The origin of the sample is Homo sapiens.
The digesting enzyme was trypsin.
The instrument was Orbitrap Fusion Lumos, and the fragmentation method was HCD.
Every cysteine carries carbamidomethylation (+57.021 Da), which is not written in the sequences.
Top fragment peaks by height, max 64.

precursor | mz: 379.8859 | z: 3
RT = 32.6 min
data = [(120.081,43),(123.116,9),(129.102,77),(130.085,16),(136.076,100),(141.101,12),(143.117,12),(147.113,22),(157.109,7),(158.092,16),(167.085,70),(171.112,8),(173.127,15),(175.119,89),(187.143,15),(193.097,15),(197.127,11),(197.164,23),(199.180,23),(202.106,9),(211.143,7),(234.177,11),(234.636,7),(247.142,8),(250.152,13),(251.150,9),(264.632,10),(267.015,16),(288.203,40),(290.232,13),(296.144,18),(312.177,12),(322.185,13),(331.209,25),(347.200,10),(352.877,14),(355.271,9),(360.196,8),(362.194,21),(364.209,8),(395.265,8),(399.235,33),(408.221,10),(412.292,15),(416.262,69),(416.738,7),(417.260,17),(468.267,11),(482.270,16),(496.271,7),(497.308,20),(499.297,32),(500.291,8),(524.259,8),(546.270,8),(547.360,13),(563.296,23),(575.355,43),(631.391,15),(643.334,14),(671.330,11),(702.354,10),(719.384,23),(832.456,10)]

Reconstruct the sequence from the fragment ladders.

Precursor: m/z 379.8859; charge: 3+; neutral mass: 1136.636 Da.

Start at 19.018 (water plus a proton) and follow the y series from the C-terminus:
y1 175.119: +156.101 = R
y2 288.203: +113.084 = L/I
y3 416.262: +128.059 = Q
y4 563.296: +147.034 = M(+15.99)
Final y -> MH+: 574.35 = unidentified residues

b-ion ladder, read starting at the N-terminus, from a single proton (1.007):
b ion 355.271: +354.264 = unidentified residues
b ion 412.292: +57.021 = G
b ion 575.355: +163.063 = Y

These singly charged ions give only part of the sequence: <354.264>GYM[Oxidation]QLR. Any L could be I.

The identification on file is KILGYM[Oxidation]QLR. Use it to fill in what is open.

Gap 354.264 -> KIL (354.263)
The peptide's calculated mass is 1136.638 Da.

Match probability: 99%
Interpreted peaks: 175.119 [y1] | 288.203 [y2] | 416.262 [y3] | 563.296 [y4] | 355.271 [b3] | 412.292 [b4] | 575.355 [b5] | 482.270 [b8 2+] | 157.109 [y1-H2O] | 158.092 [y1-NH3] | 399.235 [y3-NH3] | 499.297 [y4-CH4SO] | 546.270 [y4-NH3] | 719.384 [y6-CH4SO] | 395.265 [b4-NH3] | 547.360 [a5] | 136.076 [immonium Y]
Probable co-eluting peptide: YRGFFHGVR [z=3] - 331.209 [y3] | 468.267 [y4] | 524.259 [b4] | 671.330 [b5]